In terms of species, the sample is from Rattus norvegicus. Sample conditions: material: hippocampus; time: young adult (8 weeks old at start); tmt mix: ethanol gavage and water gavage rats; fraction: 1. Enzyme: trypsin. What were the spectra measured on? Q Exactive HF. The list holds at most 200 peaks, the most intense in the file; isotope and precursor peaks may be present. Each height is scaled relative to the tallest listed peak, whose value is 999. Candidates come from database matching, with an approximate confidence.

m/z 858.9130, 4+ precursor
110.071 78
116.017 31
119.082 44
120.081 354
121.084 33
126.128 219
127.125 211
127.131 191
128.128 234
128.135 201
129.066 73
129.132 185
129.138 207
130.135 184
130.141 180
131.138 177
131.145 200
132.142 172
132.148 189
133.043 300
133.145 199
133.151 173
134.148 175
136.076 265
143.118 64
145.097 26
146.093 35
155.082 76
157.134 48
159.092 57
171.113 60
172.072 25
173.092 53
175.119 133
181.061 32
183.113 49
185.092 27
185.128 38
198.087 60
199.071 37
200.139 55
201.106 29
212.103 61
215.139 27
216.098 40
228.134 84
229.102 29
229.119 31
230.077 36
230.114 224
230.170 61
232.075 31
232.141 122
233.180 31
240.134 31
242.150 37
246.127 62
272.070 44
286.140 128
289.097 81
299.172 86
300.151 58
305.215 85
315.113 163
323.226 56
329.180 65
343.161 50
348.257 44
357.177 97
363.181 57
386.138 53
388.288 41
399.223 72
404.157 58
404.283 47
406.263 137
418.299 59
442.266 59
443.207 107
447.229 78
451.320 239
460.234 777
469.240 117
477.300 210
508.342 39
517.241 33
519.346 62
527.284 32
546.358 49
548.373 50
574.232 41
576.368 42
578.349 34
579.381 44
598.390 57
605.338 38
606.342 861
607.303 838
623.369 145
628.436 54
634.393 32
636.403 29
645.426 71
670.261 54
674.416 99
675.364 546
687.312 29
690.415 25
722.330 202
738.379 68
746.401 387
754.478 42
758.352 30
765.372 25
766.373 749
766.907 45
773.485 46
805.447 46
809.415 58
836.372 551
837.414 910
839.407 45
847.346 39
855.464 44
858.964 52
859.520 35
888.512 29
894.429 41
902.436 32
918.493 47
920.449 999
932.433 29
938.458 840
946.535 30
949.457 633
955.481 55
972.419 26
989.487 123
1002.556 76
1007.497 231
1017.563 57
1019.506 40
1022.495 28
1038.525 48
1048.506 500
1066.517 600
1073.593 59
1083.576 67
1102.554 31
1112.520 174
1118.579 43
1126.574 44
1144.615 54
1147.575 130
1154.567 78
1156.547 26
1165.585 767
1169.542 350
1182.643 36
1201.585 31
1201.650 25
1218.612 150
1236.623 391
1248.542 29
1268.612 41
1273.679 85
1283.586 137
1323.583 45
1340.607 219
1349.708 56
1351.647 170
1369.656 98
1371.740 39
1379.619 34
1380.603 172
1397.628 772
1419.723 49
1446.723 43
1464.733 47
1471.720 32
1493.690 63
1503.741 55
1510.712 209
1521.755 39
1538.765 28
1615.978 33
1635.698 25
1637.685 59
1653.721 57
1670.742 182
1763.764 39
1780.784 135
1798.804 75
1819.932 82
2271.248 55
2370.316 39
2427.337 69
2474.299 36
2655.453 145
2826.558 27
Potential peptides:
1) (+304.21)-TAEC(+57.02)ATQVALDGIQC(+57.02)LGGNGYINDFPMGR, probability 0.99
Mods: a TMTpro tag on the N-terminus, carbamidomethylation on C4 and carbamidomethylation on C15
Calculated mass: 3431.6233 Da
Mass error: -0.1 ppm
Intensity explained: 74%
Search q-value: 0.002
Protein match: Isovaleryl-CoA dehydrogenase, mitochondrial (Ivd, P12007)
Position in protein: 365-393
Neutral mass: 3431.623 Da
Peak assignments: F immonium at 120.081, F immonium 13C at 121.084, reporter at 126.128, reporter at 127.125, reporter at 127.131, reporter at 128.128, reporter at 128.135, reporter at 129.132, reporter at 129.138, reporter at 130.135, reporter at 130.141, reporter at 131.138, reporter at 131.145, reporter at 132.142, reporter at 132.148, C(cam) immonium at 133.043, reporter at 133.145, reporter at 133.151, reporter at 134.148, Y immonium at 136.076, internal VA-CO at 143.118, internal AT-CO at 145.097, internal AT-H2O at 155.082, internal AL-CO at 157.134, internal VA at 171.113, internal GN at 172.072, internal AT at 173.092, y1 at 175.119, internal AL at 185.128, internal QV-CO at 200.139, internal PM-CO at 201.106, internal TQ-H2O at 212.103, internal QV at 228.134, internal PM at 229.102, internal LD at 229.119, internal ND at 230.077, internal TQ at 230.114, internal C(+57.02)A at 232.075, y2 at 232.141, internal IQ at 242.150, internal LDG at 286.140, internal QC(+57.02) at 289.097, internal QVA at 299.172, cleaved tag at 305.215, internal TQV at 329.180, internal IND at 343.161, internal ALDG at 357.177, y3 at 363.181, internal VALD at 399.223, b1 at 406.263, y4-NH3 at 443.207, y4 at 460.234, b2 at 477.300, a3 at 578.349, b3 at 606.342, y5 at 607.303, y6 at 722.330, a4 at 738.379, b4 at 766.373, a5 at 809.415, y7 at 836.372, b5 at 837.414, b6-H2O at 920.449, y8-NH3 at 932.433, b6 at 938.458, y8 at 949.457, a7 at 1038.525, b7-H2O at 1048.506, b7 at 1066.517, y9 at 1112.520, b8-H2O at 1147.575, b8 at 1165.585, y10 at 1169.542, b9-H2O at 1218.612, b9 at 1236.623, y11 at 1283.586, y12-NH3 at 1323.583, y12 at 1340.607, b10 at 1349.708, y13-H2O at 1379.619, y13-NH3 at 1380.603, y13 at 1397.628, b11-H2O at 1446.723, b11 at 1464.733, y14-NH3 at 1493.690, b12-H2O at 1503.741, y14 at 1510.712, b12 at 1521.755, y15-NH3 at 1653.721, y15 at 1670.742, y16-H2O at 1780.784, y16 at 1798.804